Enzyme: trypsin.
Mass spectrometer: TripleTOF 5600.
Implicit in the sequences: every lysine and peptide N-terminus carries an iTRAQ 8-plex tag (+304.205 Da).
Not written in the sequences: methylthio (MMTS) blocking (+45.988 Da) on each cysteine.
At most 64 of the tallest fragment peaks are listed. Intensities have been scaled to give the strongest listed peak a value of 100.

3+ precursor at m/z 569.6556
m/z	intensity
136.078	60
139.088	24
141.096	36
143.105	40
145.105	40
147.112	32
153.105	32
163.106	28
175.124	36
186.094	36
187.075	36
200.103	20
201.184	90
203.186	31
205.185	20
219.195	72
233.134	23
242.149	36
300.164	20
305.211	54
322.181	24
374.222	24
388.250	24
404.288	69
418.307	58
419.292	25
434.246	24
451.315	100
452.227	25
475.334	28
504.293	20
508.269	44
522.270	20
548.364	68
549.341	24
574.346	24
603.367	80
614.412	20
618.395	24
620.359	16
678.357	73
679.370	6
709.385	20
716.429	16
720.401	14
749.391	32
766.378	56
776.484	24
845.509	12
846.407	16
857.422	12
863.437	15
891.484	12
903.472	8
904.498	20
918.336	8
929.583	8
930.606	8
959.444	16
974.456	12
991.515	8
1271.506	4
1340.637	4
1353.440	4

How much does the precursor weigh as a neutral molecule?
1705.945 Da, i.e. (m/z − 1.00728) × 3.

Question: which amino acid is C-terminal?
Arginine [R].

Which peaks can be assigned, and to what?
305.211 (intact tag); 322.181 (y2); 404.288 (b1); 603.367 (b3); 678.357 (y6); 749.391 (y7); 846.407 (y8-NH3); 863.437 (y8); 974.456 (y9-NH3); 991.515 (y9)

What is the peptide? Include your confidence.
VAQIQNAGLGEFR
Confidence in the match: almost certain

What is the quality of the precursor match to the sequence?
Calculated m/z 569.6546 implies an error of +1.8 ppm.

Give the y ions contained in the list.
y2, y6, y7, y8 and y9.

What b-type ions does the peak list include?
b1 and b3.

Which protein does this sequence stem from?
Pre-mRNA-splicing factor ISY1 homolog (ISY1, Q9ULR0), residues 57 to 69.